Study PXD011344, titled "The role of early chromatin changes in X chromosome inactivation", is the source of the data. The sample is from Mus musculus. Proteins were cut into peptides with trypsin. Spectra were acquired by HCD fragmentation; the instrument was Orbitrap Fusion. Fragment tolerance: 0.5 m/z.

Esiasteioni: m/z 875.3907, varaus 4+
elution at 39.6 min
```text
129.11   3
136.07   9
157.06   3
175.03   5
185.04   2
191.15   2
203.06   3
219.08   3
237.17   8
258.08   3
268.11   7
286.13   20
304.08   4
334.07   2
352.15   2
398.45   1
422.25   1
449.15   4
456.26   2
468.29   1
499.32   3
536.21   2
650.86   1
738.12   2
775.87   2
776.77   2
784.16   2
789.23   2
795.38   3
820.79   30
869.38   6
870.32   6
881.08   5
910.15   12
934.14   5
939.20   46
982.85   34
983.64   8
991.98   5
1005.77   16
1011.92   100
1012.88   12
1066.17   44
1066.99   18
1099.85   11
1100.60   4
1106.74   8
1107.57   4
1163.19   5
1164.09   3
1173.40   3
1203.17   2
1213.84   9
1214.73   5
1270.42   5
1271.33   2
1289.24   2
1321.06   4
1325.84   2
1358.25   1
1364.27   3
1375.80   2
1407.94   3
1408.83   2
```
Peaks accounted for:
- 129.11: y1-H2O
- 136.07: imm(Y)
- 175.03: a2
- 185.04: b2-H2O
- 203.06: b2
- 286.13: b3-H2O
- 304.08: b3
- 449.15: b4-H2O
- 456.26: y4
- 738.12: y18+++
- 775.87: y19+++
- 789.23: y7
- 820.79: b21+++
- 910.15: y23+++
- 939.20: y24+++
- 982.85: y25+++
- 991.98: y16++
- 1011.92: y26+++
- 1066.17: y27+++
- 1099.85: y28+++
- 1106.74: y18++
- 1163.19: y19++
- 1173.40: b20++
- 1213.84: y20++
- 1364.27: y23++
- 1407.94: y24++
Likeliest peptide: DSTYSMSSTLTLTKDEYERHNSYTCEATHK
Assignment confidence: 0.99
Modifications: none
Theoretical neutral mass: 3497.5351 Da
Precursor error: -0.4 ppm
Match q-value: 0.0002
Order taken from the database: D1-S2, S8-L10, T13-K14, D15-H20, S22-Y23, T24-E26, A27-K30